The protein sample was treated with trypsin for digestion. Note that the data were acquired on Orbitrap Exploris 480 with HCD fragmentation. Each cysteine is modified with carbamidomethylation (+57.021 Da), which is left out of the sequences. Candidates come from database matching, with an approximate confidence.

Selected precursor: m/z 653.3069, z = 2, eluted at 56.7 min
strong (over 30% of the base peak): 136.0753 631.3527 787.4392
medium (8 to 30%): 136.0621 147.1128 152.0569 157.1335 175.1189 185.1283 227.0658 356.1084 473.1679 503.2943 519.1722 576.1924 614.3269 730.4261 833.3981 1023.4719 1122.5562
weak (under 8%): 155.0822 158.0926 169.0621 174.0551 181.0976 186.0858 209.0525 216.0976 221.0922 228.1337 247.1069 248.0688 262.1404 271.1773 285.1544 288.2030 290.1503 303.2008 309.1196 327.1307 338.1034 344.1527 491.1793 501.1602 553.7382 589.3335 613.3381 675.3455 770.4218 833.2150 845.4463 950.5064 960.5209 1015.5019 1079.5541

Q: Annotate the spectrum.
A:
| m/z | ion |
|---|---|
| 175.1189 | y1 |
| 288.2030 | y2 |
| 503.2943 | y4 |
| 631.3527 | y5 |
| 730.4261 | y6 |
| 787.4392 | y7 |
| 950.5064 | y8 |
| 1079.5541 | y9 |
| 227.0658 | b2 |
| 356.1084 | b3 |
| 519.1722 | b4 |
| 576.1924 | b5 |
| 158.0926 | y1-NH3 |
| 271.1773 | y2-NH3 |
| 613.3381 | y5-H2O |
| 614.3269 | y5-NH3 |
| 770.4218 | y7-NH3 |
| 209.0525 | b2-H2O |
| 501.1602 | b4-H2O |
| 491.1793 | a4 |
| 216.0976 | internal-QS |
| 221.0922 | internal-YG |
| 228.1337 | internal-VQ |
| 285.1544 | internal-GVQ |
| 136.0753 | imm(Y) |

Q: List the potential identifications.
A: [Gln->pyro-Glu]-QDEYGVQSQLR [high]

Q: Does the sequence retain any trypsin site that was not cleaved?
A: None present.

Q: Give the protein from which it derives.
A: Acetyl-CoA acetyltransferase / thiolase (atoB, Q1LM94), residues 166 to 176.